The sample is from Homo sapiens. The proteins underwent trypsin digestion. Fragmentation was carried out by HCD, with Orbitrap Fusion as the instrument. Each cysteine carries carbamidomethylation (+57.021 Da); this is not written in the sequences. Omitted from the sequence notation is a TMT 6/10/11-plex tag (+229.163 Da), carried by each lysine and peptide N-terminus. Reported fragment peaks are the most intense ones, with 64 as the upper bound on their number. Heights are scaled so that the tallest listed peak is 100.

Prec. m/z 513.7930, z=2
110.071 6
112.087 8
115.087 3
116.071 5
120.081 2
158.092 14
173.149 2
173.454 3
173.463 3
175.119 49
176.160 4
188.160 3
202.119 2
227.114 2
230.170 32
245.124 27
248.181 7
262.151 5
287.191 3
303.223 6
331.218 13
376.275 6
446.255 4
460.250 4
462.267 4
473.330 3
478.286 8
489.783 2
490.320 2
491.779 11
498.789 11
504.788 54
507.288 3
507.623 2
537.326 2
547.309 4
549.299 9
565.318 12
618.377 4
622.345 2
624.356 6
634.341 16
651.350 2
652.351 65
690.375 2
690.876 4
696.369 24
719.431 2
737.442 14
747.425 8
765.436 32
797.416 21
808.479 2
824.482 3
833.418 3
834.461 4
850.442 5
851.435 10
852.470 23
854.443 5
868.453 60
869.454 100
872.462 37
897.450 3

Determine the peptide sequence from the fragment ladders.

The precursor at m/z 513.7930 with charge 2+ has a neutral mass of 1025.571 Da.

The y series is read from the C-terminus and starts from water plus a proton (19.018):
y1 175.119: +156.101 = R
y2 262.151: +87.032 = S
y4 462.267: +200.116 = a gap that may be L/I + S, or T + V (this step gives no order)
y5 549.299: +87.032 = S
y6 696.369: +147.070 = F
Interval from the last y ion to the full peptide (MH+): 330.21 = T with the terminal +229.16

Start at 1.007 (a proton) and follow the b series from the N-terminus:
b1 331.218: +330.211 = T with the terminal +229.16
b2 478.286: +147.068 = F
b3 565.318: +87.032 = S
b4 652.351: +87.033 = S
b5 765.436: +113.085 = L/I
b6 852.470: +87.034 = S
From the last b ion up to MH+ less water: 156.10 = R

matched_peptide = TFSSISR; calculated_mass = 1025.571 Da. The mass differences alone cannot distinguish L from I.

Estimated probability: 99%
Ion assignments:
b4: 652.351
p-H2O++: 504.788
y1: 175.119
b5: 765.436
tag ion: 230.170
y2-NH3: 245.124
y6: 696.369
b6: 852.470
b4-H2O: 634.341
a5: 737.442
y1-NH3: 158.092
b1: 331.218
b3: 565.318
y5: 549.299
b2: 478.286
b5-H2O: 747.425
immonium R-NH3: 112.087
a1: 303.223
a4: 624.356
y2: 262.151
b6-H2O: 834.461
b3-H2O: 547.309
y4: 462.267
a3: 537.326
immonium F: 120.081